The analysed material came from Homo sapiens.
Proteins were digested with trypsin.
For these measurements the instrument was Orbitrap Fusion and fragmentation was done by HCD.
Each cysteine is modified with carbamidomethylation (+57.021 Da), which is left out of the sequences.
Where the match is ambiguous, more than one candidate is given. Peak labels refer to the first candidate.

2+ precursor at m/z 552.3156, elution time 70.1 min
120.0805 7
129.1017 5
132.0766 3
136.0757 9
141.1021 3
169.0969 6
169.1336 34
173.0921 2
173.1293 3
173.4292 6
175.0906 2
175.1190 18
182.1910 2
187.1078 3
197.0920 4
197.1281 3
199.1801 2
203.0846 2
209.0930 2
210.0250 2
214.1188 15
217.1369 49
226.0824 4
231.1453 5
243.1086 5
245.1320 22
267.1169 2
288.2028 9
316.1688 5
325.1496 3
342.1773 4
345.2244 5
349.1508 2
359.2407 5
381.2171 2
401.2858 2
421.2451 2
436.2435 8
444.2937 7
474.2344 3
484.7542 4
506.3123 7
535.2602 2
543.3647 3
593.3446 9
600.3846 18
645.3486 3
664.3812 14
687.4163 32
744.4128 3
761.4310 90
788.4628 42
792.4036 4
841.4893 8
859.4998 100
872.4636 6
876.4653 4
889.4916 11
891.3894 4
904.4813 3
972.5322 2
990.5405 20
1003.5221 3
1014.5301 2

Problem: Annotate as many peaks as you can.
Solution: 173.09 AT internal; 175.09 MA-CO internal; 175.12 y(1)+; 203.08 MA internal; 217.14 a(2)+; 245.13 b(2)+; 316.17 b(3)+; 345.22 y(3)+; 421.25 y(9)-H2O++; 444.29 y(4)+; 543.36 y(5)+; 600.38 y(6)+; 687.42 y(7)+; 788.46 y(8)+; 841.49 y(9)-H2O+; 859.50 y(9)+; 972.53 y(10)-H2O+; 990.54 y(10)+

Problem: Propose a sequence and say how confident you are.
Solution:
- IMATSGVVAVR	99%
Another precursor seems to contribute: VNQPASFAIR/2 at m/z 551.80, with 214.12 b(2)+; 288.20 y(2)+; 342.18 b(3)+; 359.24 y(3)+; 506.31 y(4)+; 593.34 y(5)+; 664.38 y(6)+; 761.43 y(7)+; 889.49 y(8)+